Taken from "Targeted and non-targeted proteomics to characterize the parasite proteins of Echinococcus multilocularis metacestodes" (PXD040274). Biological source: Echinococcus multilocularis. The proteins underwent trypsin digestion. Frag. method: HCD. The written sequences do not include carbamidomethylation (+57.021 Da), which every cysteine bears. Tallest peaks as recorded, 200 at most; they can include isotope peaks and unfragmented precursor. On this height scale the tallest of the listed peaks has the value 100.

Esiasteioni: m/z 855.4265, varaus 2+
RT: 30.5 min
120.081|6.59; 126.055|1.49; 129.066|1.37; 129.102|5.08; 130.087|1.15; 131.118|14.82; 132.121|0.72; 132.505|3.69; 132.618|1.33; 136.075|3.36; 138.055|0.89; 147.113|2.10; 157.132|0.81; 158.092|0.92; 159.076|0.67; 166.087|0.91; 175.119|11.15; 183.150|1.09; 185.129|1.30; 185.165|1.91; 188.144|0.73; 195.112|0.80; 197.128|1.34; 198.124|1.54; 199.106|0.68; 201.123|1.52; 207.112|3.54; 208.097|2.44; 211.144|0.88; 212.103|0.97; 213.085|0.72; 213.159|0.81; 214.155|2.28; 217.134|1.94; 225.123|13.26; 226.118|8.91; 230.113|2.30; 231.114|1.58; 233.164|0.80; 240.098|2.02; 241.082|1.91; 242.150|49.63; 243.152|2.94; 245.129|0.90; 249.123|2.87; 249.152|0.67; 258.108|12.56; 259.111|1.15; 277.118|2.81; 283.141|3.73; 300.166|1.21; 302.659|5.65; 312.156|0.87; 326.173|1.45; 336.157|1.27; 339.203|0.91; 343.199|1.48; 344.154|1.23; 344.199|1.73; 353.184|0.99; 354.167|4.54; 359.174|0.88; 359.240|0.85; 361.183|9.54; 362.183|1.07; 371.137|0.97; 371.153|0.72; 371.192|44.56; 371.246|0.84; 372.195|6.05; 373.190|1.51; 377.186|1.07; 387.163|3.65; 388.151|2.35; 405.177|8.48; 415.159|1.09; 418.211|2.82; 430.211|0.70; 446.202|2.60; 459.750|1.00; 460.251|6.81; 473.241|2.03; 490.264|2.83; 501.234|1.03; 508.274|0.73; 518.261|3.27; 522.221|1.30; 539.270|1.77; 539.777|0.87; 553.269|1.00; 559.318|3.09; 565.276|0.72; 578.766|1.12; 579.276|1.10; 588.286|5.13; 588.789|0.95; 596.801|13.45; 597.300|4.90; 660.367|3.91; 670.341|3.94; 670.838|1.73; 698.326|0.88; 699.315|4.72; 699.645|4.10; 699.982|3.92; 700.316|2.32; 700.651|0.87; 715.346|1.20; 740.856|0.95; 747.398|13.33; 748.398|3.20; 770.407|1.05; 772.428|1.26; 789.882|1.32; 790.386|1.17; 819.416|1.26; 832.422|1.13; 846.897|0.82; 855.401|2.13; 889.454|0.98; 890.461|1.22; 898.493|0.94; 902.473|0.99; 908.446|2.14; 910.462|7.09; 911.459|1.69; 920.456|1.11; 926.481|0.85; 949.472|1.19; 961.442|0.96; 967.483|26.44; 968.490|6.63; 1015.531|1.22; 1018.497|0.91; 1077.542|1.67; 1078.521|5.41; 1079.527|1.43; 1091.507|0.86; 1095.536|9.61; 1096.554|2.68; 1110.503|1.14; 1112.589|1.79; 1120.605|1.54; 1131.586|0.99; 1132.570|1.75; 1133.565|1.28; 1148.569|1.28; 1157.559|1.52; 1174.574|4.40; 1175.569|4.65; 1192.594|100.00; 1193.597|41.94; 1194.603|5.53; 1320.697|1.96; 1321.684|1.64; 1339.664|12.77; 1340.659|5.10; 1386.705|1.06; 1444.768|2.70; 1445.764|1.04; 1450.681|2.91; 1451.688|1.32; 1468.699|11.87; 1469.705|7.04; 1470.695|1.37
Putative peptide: IQEFPQGYSTVVGER (99%)
Modified residues: none
Mass error: -2.1 ppm
Explained intensity: 77%
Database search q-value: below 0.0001
Peak labels: 120.08 = immonium F; 136.08 = immonium Y; 158.09 = y1-NH3; 175.12 = y1; 198.12 = int. PQ-CO; 201.12 = int. TV; 214.16 = a2; 217.13 = int. FP-CO; 225.12 = b2-NH3; 226.12 = int. PQ; 230.11 = int. QE-CO; 240.10 = int. QE-H2O; 242.15 = b2; 243.15 = b2 isotope; 245.13 = int. FP; 249.12 = int. EF-CO; 258.11 = int. QE; 259.11 = int. QE isotope; 277.12 = int. EF; 283.14 = int. PQG; 343.20 = a3; 344.15 = y3-NH3; 353.18 = b3-H2O; 354.17 = b3-NH3; 361.18 = y3; 362.18 = y3 isotope; 371.19 = b3; 372.20 = b3 isotope; 373.19 = int. FPQ; 387.16 = int. QEF-H2O; 405.18 = int. QEF; 430.21 = int. FPQG; 446.20 = int. PQGY; 460.25 = y4; 490.26 = a4; 501.23 = b4-NH3; 518.26 = b4; 539.27 = y10-H2O(2+); 559.32 = y5; 588.29 = y11-NH3(2+); 588.79 = y11-NH3(2+) isotope; 596.80 = y11(2+); 597.30 = y11(2+) isotope; 660.37 = y6; 670.34 = y12(2+); 670.84 = y12(2+) isotope; 747.40 = y7; 748.40 = y7 isotope; 789.88 = y14-H2O(2+); 790.39 = y14-H2O(2+) isotope; 910.46 = y8; 911.46 = y8 isotope; 949.47 = y9-H2O; 967.48 = y9; 968.49 = y9 isotope; 1078.52 = y10-NH3; 1079.53 = y10-NH3 isotope; 1095.54 = y10; 1174.57 = y11-H2O; 1175.57 = y11-NH3; 1192.59 = y11; 1193.60 = y11 isotope; 1194.60 = y11 2nd isotope; 1339.66 = y12; 1340.66 = y12 isotope; 1468.70 = y13; 1469.71 = y13 isotope